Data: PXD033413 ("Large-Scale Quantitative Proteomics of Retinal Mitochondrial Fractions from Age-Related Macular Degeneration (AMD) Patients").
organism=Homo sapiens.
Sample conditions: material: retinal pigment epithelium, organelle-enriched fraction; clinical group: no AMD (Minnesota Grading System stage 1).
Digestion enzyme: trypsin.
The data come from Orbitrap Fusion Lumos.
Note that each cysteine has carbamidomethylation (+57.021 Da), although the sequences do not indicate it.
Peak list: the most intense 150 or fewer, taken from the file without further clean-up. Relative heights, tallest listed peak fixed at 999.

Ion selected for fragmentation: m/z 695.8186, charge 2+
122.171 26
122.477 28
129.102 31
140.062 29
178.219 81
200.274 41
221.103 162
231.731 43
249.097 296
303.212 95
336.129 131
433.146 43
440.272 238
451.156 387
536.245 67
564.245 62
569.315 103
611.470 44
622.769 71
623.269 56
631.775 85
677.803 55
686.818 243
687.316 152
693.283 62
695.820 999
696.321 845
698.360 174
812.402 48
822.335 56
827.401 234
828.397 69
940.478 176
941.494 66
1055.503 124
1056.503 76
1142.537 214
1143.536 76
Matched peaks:
y2	303.21
y3	440.27
y4	569.32
y5	698.36
y6	827.40
y7	940.48
y8	1055.50
y9	1142.54
b2	249.10
b3	336.13
b4	451.16
b5	564.25
b6	693.28
b7	822.34
b10(2+)	622.77
y1-H2O	129.10
b4-H2O	433.15
a2	221.10
a5	536.25
prec-H2O(2+)	686.82
prec(2+)	695.82
b10(2+) iso1	623.27
prec-H2O(2+) iso1	687.32
prec(2+) iso1	696.32
y6 iso1	828.40
y8 iso1	1056.50
y9 iso1	1143.54
What it could be:
1) (-17.03)-QHSDLEEEHRK (prob. 0.99)
Matched intensity: 91%; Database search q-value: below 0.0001; Protein match: Golgi integral membrane protein 4 (GOLIM4, O00461); Measured neutral mass: 1389.623 Da